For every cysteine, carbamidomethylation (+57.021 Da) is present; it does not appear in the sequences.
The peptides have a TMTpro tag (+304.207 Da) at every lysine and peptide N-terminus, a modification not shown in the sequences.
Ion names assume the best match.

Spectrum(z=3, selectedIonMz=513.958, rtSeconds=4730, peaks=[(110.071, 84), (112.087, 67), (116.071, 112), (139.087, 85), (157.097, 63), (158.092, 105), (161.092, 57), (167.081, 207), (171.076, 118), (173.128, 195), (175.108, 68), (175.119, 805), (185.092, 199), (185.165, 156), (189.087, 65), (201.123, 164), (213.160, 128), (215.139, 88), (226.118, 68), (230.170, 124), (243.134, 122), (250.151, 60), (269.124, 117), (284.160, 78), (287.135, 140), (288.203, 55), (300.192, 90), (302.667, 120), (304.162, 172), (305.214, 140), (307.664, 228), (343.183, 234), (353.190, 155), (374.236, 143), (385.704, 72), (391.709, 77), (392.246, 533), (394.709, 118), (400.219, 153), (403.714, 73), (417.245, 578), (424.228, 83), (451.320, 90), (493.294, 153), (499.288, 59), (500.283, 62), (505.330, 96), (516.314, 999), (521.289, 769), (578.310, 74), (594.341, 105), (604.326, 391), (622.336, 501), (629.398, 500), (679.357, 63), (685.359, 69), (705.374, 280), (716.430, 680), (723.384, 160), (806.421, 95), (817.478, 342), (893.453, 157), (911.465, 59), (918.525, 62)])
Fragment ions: 516.314 [y4]; 175.119 [y1]; 521.289 [b2]; 716.430 [y6]; 417.245 [y3]; 392.246 [b1]; 622.336 [b3]; 629.398 [y5]; 604.326 [b3-H2O]; 817.478 [y7]; 705.374 [b4-H2O]; 173.128 [internal SL-CO]; 304.162 [y2]; 201.123 [internal SL]; 723.384 [b4]; 893.453 [b6-H2O]; 185.165 [internal LV-CO]; 493.294 [a2]; 400.219 [y3-NH3]; 287.135 [y2-NH3]; 305.214 [intact tag]; 213.160 [internal LV]; 243.134 [internal LE]; 171.076 [internal TS-H2O]; 158.092 [y1-NH3]; 594.341 [a3]; 806.421 [b5-H2O]; 300.192 [internal SLV]; 215.139 [internal LE-CO]; 112.087 [immonium R-NH3]; 189.087 [internal TS]; 918.525 [y8]; 499.288 [y4-NH3]; 911.465 [b6]; 161.092 [internal TS-CO]
Top hit: SETTTSLVLER, secure
Modifications: only the fixed ones; Formula: C59[13C]7H115N15[15N]2O24; Intensity explained: 75%; Backbone bonds with an ion: 10 of 10; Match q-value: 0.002; From protein: Single-stranded DNA-binding protein, mitochondrial (SSBP1, Q04837); Location: 18-28; Specificity: one end was not made by the enzyme

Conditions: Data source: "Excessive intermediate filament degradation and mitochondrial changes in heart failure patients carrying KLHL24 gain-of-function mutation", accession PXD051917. The sample was taken from Homo sapiens. Digestion: trypsin. Acquisition: HCD on Orbitrap Exploris 480.